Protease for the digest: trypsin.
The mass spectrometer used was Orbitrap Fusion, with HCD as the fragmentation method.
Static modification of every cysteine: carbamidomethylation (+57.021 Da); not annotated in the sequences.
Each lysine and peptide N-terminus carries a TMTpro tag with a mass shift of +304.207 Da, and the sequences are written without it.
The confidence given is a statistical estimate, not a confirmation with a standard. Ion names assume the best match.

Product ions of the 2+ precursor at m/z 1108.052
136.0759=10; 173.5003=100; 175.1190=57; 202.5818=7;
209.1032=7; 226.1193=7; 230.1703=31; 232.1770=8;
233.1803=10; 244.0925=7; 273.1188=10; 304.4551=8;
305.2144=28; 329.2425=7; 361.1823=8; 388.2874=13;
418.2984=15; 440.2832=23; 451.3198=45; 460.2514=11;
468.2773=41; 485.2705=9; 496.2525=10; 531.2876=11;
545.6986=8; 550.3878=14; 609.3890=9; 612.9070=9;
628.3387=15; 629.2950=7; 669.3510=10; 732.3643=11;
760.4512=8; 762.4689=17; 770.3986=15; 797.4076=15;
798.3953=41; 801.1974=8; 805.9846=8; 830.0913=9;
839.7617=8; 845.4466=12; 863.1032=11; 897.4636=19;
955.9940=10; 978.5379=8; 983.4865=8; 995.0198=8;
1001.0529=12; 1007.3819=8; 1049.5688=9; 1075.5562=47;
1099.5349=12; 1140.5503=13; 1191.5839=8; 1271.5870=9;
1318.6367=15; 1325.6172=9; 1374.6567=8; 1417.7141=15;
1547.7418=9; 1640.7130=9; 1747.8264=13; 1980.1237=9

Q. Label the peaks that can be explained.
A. {"175.1190": "y1 +R", "361.1823": "y3 +AD", "460.2514": "y4 +V", "531.2876": "y5 +A", "732.3643": "y7 +SN", "845.4466": "y8 +L", "1075.5562": "y10 +MV", "1318.6367": "y12 +QD", "1417.7141": "y13 +V", "1747.8264": "y16 +SNE", "468.2773": "b1 +Y", "669.3510": "b3 +SN", "798.3953": "b4 +E", "897.4636": "b5 +V", "1140.5503": "b7 +QD", "1271.5870": "b8 +M", "273.1188": "y2-NH3", "440.2832": "a1", "770.3986": "a4", "1099.5349": "precursor-NH3++", "136.0759": "imm. Y", "305.2144": "whole tag"}

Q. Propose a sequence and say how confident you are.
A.
1) YSNEVQDMVLSNAVADR [99%]

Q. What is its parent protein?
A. Stalled ribosome sensor GCN1 (Gcn1, F1LRI5), residues 2505 to 2521; it is shared, with other genes numbering 1.

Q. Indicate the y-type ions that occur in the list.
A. y1, y3, y4, y5, y7, y8, y10, y12, y13 and y16.

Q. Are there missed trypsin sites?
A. The peptide contains none.